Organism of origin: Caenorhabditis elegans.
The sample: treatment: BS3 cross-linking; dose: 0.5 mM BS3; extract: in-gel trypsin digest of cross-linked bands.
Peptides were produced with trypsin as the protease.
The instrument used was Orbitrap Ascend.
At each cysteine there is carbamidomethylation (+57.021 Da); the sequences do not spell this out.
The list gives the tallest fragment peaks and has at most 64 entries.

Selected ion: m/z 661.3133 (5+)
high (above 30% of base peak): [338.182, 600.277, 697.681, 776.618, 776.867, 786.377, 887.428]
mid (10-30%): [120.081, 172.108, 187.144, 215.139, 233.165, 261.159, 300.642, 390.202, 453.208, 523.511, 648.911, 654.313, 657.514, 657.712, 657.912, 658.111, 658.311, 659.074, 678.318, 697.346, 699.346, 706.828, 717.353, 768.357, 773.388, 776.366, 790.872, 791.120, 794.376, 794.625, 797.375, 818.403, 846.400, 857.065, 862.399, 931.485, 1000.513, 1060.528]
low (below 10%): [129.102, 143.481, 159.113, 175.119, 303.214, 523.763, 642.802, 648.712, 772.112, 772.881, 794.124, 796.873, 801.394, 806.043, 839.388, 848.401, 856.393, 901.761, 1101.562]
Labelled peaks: -
Candidate sequences: none found
Neutral mass: 3301.530 Da